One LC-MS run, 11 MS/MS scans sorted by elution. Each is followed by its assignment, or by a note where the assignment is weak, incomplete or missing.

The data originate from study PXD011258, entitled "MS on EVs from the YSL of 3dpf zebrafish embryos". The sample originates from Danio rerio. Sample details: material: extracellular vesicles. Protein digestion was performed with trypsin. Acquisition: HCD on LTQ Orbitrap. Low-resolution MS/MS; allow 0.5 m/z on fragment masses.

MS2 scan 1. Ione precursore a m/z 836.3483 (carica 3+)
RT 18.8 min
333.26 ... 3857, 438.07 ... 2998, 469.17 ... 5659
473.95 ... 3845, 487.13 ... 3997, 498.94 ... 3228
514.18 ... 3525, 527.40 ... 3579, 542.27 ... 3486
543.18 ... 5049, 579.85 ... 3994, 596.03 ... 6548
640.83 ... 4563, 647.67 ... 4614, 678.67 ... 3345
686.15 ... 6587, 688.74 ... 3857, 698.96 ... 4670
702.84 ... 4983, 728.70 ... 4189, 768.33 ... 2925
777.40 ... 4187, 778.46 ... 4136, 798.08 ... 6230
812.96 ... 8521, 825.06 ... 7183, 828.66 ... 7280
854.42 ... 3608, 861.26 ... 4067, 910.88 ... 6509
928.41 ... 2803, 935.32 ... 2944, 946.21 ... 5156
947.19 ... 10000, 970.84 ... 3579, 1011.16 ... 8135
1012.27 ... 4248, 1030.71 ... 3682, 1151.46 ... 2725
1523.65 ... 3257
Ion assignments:
ion	m/z
y3 +GEK	333.26
y16²⁺	825.06
y18²⁺ +TA	910.88
y20²⁺ +EA	1011.16
y25³⁺	812.96
b6	487.13
b6-H2O	469.17
Leading candidate: AGGDGEEATADGEEQAKDGEAGEGEK
Assignment confidence: 0.60

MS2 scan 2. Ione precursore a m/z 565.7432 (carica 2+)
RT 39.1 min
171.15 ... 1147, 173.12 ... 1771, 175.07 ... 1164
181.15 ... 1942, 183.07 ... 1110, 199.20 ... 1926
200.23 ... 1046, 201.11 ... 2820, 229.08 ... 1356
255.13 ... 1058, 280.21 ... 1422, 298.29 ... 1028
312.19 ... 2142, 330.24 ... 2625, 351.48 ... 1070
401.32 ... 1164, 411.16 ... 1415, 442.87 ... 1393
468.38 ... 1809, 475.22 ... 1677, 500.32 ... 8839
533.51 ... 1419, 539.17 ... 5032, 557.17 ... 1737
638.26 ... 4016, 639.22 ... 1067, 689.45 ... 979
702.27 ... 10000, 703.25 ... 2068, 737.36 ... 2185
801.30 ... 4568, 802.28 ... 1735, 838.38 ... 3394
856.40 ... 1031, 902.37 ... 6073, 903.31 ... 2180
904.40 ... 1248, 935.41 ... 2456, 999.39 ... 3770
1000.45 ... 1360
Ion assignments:
ion	m/z
y1 +R	175.07
y4 +GM(ox)C(cam)	539.17
y5 +Y	702.27
y6 +V	801.30
y6²⁺	401.32
y7 +T	902.37
y8 +P	999.39
y8²⁺	500.32
b2 +MP	229.08
b3 +T	330.24
y7-H2O²⁺	442.87
b3-H2O	312.19
b4-H2O	411.16
a2	201.11
y5+i	703.25
y6+i	802.28
y7+i	903.31
y8+i	1000.45
Leading candidate: MPTVYGM(ox)C(cam)R
Assignment confidence: 0.99
Matched intensity: 62%
Source protein: Apolipoprotein Bb, tandem duplicate 1 isoform X1 (apobb.1, A0A8M2B7H0)

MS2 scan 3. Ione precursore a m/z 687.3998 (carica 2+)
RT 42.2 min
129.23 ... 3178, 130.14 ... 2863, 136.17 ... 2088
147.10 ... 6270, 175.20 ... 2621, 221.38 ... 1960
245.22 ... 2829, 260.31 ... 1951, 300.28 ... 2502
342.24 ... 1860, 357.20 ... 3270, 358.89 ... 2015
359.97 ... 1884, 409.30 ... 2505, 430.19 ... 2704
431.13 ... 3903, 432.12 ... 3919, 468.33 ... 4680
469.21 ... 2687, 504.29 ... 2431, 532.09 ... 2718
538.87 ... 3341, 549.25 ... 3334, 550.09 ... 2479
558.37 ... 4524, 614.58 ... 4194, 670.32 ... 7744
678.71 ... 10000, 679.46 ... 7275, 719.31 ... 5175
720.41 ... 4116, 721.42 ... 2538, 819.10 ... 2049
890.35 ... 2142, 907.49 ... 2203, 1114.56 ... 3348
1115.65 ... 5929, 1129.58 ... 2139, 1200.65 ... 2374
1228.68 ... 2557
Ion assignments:
ion	m/z
y1 +K	147.10
y2 +I	260.31
y5 +PSN	558.37
y10²⁺	504.29
b4	468.33
b7 +PPG	719.31
b11	1114.56
b12²⁺ +I	614.58
y12-NH3	1200.65
a1 or y1-H2O	129.23
y7²⁺ or y3-NH3	357.20
prec-H2O²⁺	678.71
Leading candidate: RPITPPGPPSNIK
Assignment confidence: 0.99
Matched intensity: 37%
Source protein: Titin isoform X1 (ttn.1, A0AC58GHJ4)

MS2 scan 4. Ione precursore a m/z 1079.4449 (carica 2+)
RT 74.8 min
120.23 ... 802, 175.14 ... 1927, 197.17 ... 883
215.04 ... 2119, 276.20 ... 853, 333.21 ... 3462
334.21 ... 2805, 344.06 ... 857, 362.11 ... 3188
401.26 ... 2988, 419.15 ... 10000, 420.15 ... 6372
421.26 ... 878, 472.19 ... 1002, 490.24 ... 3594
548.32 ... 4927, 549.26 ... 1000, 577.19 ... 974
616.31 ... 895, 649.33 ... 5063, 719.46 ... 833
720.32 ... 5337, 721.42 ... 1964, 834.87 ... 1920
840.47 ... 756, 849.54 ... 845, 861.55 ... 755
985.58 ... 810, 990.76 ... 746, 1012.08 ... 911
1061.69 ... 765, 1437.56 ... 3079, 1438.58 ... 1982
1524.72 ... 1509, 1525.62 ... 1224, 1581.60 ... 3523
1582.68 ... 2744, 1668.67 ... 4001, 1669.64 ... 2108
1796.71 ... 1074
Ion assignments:
ion	m/z
y1 +R	175.14
y5	649.33
y6 +A	720.32
y13	1581.60
y14 +S	1668.67
y14²⁺	834.87
y15 +Q	1796.71
b3 +(ac)-M(ox)AT	362.11
b4 +Q	490.24
b5 +S	577.19
b3-H2O	344.06
b4-H2O	472.19
y6+i	721.42
y13+i	1582.68
y14+i	1669.64
Leading candidate: (ac)-M(ox)ATQSDLMELEMAM(ox)DPDR
Assignment confidence: 0.65
Also possible: (ac)-M(ox)ATQSDLM(ox)ELEMAMDPDR - 0.20
The fragments leave the site open.
Source protein: Catenin beta-1 (ctnnb1, F1QGH7)

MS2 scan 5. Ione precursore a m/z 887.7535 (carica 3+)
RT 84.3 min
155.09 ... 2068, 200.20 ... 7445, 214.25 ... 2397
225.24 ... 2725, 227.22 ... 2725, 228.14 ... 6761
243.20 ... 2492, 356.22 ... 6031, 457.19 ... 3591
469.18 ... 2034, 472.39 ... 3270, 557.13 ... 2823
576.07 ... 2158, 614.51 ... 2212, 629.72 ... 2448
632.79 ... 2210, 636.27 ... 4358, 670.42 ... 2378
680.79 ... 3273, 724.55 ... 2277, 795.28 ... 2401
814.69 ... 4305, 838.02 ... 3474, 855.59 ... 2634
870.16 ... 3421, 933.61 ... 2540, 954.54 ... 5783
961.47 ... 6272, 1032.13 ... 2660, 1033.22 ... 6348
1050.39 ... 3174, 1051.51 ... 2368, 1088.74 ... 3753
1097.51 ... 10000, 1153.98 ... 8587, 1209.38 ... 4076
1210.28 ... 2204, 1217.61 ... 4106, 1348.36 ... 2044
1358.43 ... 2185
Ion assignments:
ion	m/z
y6	636.27
y16²⁺	954.54
y20²⁺	1153.98
y21²⁺ +Q	1217.61
b2 +NI	228.14
b3 +Q	356.22
b4 +I	469.18
b15²⁺	855.59
b13-H2O²⁺	724.55
a2	200.20
Leading candidate: NIQIEGVAYTSEC(cam)FPC(cam)RPGTFSK
Assignment confidence: 0.90
Matched intensity: 34%
Source protein: Endosome/lysosome-associated apoptosis and autophagy regulator family member 2 isoform X1 (elapor2b, A0A8M2BBU3)

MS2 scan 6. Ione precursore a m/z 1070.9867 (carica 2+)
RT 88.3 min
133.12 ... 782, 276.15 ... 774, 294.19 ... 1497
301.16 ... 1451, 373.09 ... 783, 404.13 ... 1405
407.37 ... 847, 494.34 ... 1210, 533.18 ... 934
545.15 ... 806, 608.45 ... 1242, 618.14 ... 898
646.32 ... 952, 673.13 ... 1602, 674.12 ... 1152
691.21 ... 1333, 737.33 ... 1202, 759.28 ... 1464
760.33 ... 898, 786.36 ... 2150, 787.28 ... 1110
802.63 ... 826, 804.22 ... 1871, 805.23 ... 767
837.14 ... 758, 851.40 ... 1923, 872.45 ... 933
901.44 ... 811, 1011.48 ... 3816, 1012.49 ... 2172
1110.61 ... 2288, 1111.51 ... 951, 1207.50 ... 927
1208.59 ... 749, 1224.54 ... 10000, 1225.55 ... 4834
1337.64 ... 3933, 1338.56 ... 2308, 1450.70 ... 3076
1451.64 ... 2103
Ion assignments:
ion	m/z
y2 +FK	294.19
y3 +L	407.37
y4 +S	494.34
y5 +N	608.45
y6 +E	737.33
y7 +N	851.40
y8 +C(cam)	1011.48
y9 +V	1110.61
y10 +N	1224.54
y11 +I	1337.64
y12 +L	1450.70
b6	691.21
b7 +L	804.22
y2-H2O	276.15
y10-NH3	1207.50
b3-H2O	301.16
b5-NH3	545.15
b6-H2O	673.13
b7-H2O	786.36
b7+i	805.23
y8+i	1012.49
y9+i	1111.51
y10-NH3+i	1208.59
y10+i	1225.55
y11+i	1338.56
y12+i	1451.64
Leading candidate: GTC(cam)DQELINVC(cam)NENSLFK
Assignment confidence: 0.99
Matched intensity: 80%
Source protein: Clathrin heavy chain (cltca, A0A286YAZ4)

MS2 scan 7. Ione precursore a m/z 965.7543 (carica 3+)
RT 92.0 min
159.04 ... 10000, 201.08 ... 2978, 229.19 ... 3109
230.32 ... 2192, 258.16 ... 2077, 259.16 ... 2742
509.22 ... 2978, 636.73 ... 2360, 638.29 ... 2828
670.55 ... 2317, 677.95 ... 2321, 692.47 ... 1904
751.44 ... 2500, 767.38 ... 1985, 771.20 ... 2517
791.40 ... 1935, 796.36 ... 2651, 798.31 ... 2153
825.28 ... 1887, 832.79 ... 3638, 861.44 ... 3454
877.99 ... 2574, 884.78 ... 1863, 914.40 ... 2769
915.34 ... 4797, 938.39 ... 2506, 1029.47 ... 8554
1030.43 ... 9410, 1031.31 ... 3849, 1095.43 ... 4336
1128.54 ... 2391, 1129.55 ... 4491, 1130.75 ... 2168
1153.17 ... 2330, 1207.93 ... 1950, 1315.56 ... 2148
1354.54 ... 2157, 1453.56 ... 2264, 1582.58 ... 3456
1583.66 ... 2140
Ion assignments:
ion	m/z
y4	509.22
y5 +E	638.29
y6 +E	767.38
y7 +F	914.40
y8 +D	1029.47
y9 +V	1128.54
y15²⁺	915.34
b2 +VE	229.19
b12²⁺	670.55
b14²⁺ +LE	791.40
b15²⁺ +W	884.78
b19²⁺	1129.55
a2	201.08
immonium W	159.04
Leading candidate: VEEEPESHEDTGLEWVDFEEAQYK
Assignment confidence: 0.90
Matched intensity: 42%
Source protein: C-type mannose receptor 2 (mrc2, A0A286YBI9)

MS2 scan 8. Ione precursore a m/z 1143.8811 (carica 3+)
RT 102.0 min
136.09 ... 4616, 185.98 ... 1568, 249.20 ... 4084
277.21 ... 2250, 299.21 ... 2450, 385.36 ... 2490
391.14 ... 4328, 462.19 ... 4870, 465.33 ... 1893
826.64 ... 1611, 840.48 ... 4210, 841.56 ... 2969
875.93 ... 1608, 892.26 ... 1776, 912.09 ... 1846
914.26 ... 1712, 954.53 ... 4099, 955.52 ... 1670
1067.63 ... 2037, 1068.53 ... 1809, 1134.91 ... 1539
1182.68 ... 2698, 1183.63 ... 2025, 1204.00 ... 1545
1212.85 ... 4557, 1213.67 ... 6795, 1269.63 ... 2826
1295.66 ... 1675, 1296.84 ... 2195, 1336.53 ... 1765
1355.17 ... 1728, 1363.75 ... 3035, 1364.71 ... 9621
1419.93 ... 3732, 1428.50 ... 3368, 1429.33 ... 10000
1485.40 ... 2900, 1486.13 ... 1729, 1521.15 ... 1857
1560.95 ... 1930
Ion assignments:
ion	m/z
y3 +PIR	385.36
y8	840.48
y9 +N	954.53
y10 +I	1067.63
y11 +D	1182.68
y21²⁺	1212.85
y22²⁺ +N	1269.63
y24²⁺ +GM	1363.75
y25²⁺ +E	1428.50
b2 +YI	277.21
b3 +N	391.14
b4 +A	462.19
a2	249.20
y12 or b22²⁺	1295.66
immonium Y	136.09
y9+i	955.52
y11+i	1183.63
Leading candidate: YINAIEGMNPNEEEHETYLDINPTTGVPIR
Assignment confidence: 0.90
Matched intensity: 45%
Source protein: Lysosome membrane protein 2a (scarb2a, Q8JGR8)

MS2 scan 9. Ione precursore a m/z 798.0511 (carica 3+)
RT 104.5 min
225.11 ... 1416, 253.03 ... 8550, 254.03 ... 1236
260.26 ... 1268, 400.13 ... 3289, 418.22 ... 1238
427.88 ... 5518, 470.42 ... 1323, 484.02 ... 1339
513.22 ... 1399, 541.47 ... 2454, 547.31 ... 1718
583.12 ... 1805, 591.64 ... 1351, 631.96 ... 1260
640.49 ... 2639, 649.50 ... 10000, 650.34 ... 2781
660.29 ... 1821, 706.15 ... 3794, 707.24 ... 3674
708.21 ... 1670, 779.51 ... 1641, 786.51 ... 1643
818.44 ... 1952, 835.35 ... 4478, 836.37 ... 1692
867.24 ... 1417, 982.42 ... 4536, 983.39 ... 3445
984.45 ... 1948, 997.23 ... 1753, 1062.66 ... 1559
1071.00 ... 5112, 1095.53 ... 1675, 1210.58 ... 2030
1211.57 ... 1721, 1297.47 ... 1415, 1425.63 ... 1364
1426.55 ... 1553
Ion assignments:
ion	m/z
y2 +LK	260.26
y5 +GTE	547.31
y7 +QC(cam)	835.35
y7²⁺	418.22
y8 +F	982.42
y9 +L	1095.53
y10 +D	1210.58
y12 +NT	1425.63
y15²⁺ +HGI	867.24
y17²⁺ +LF	997.23
y18²⁺ +F	1071.00
b2 +DH	253.03
b3 +F	400.13
b4 +L	513.22
b5 +F	660.29
b7²⁺ +HG	427.88
b9²⁺ +IN	541.47
b10²⁺ +T	591.64
b11 +D	1297.47
b11²⁺	649.50
b12²⁺ +L	706.15
b13²⁺ +F	779.51
y7-NH3	818.44
b11-H2O²⁺	640.49
a2	225.11
y8+i	983.39
y10+i	1211.57
Leading candidate: DHFLFHGINTDLFQC(cam)GTELK
Assignment confidence: 0.99
Matched intensity: 77%
Source protein: Vitellogenin 3, phosvitinless isoform X1 (vtg3, A0AC58GPD5)

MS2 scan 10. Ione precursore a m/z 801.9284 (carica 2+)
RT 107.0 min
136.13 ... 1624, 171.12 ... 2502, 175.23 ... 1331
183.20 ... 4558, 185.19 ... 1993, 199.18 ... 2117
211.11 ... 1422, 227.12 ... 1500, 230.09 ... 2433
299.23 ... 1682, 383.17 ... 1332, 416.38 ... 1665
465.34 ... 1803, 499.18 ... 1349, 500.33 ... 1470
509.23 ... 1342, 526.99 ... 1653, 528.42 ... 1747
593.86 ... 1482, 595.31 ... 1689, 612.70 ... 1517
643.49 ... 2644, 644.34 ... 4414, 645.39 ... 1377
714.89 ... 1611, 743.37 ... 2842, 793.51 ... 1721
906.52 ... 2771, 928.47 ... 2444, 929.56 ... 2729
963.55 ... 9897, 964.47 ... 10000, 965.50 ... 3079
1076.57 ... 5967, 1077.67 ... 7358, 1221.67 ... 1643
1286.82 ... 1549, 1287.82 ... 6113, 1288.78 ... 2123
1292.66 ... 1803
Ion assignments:
ion	m/z
y1 +R	175.23
y3 +IQ	416.38
y5 +VE	644.34
y6 +V	743.37
y7 +Y	906.52
y8 +G	963.55
y9 +L	1076.57
y10²⁺ +I	595.31
y11 +P	1286.82
b3 +DGG	230.09
b4-H2O	299.23
b6-H2O	509.23
a6	499.18
immonium Y	136.13
y5+i	645.39
Leading candidate: DGGSPILGYVVEIQR
Assignment confidence: 0.99
Matched intensity: 38%
Source protein: Titin isoform X1 (ttn.1, A0AC58GHJ4)

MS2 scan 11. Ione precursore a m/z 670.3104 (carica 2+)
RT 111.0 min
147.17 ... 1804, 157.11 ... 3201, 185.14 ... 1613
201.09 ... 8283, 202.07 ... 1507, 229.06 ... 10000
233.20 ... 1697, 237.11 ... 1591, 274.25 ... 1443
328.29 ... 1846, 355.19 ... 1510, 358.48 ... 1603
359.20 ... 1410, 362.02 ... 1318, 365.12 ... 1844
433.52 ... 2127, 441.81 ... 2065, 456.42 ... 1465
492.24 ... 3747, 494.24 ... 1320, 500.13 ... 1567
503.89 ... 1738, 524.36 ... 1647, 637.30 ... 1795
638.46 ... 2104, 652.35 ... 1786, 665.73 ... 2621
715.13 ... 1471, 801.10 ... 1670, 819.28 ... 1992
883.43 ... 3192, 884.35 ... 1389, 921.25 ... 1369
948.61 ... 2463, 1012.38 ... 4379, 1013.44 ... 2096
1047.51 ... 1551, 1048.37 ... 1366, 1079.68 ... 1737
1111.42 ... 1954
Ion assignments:
ion	m/z
y1 +K	147.17
y3 +M(ox)A	365.12
y4 +E	494.24
y7 +EM(ox)L	883.43
y8 +E	1012.38
y9 +V	1111.42
b2 +DL	229.06
b3 +V	328.29
a2	201.09
y7+i	884.35
y8+i	1013.44
Leading candidate: DLVEEM(ox)LEM(ox)AK
Assignment confidence: 0.99
Matched intensity: 42%
Source protein: Apolipoprotein Bb, tandem duplicate 1 isoform X1 (apobb.1, A0A8M2B7H0)